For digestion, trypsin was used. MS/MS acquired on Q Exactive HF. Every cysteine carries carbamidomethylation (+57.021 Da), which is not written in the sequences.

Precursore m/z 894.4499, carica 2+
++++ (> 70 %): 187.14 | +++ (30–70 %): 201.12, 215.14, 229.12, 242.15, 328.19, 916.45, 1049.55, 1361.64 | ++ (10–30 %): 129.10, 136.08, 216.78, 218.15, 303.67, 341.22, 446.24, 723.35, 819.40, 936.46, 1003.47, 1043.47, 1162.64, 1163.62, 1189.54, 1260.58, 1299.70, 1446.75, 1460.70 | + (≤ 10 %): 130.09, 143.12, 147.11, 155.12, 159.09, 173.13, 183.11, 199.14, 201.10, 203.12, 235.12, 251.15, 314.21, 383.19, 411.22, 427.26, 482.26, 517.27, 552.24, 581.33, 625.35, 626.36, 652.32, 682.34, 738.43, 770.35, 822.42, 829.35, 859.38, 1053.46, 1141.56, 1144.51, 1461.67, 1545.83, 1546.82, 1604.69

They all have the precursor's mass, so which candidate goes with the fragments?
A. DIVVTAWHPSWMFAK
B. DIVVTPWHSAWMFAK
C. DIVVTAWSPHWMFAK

DIVVTAWSPHWMFAK, candidate C.

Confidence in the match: 99%
Fragment ions:
- y1-H2O, 129.10
- y1-NH3, 130.09
- y1, 147.11
- imm(W), 159.09
- a2, 201.12
- y2, 218.15
- b2, 229.12
- b3, 328.19
- b4, 427.26
- int PHWM, 552.24
- b6-H2O, 581.33
- y5, 682.34
- y6, 819.40
- y7, 916.45
- y8, 1003.47
- y9, 1189.54
- y10, 1260.58
- y11, 1361.64
- y12, 1460.70
Likely co-fragmented peptide: IQVFHLLNVAGAYWR, 2+, precursor 893.99. Ions: b2 242.15, b3 341.22, b5 625.35, y5 652.32, y6 723.35, b6 738.43, y7 822.42, y8 936.46, y9 1049.55, y10 1162.64, y11 1299.70, y13 1545.83